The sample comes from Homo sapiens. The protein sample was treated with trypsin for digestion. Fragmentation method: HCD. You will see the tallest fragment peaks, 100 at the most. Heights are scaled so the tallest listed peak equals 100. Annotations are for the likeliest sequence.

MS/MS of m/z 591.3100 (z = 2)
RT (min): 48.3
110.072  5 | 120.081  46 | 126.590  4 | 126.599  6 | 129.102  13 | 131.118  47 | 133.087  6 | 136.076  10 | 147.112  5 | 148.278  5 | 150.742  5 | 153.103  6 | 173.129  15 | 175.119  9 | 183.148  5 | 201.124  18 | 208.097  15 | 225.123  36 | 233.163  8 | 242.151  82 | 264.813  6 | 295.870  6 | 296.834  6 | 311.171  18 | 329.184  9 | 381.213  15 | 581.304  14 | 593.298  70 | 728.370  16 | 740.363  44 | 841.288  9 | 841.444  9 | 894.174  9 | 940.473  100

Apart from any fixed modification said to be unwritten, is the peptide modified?
No.

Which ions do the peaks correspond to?
| m/z | ion |
|---|---|
| 120.081 | immonium F |
| 129.102 | y1-H2O |
| 147.112 | y1 |
| 173.129 | internal-SI-CO |
| 201.124 | internal-SI |
| 225.123 | b2-NH3 |
| 242.151 | b2 |
| 311.171 | b3-H2O |
| 329.184 | b3 |
| 381.213 | y3 |
| 593.298 | y5 |
| 740.363 | y6 |
| 940.473 | y8 |

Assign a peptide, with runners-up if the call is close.
LQSIFPDFSK, 90%

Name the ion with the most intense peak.
The ion y8 gives the peak at m/z 940.473; it corresponds to the last 8 residues (SIFPDFSK), charge 1+.

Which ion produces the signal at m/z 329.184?
m/z 329.184 is b3: the first 3 residues (LQS), charge 1+.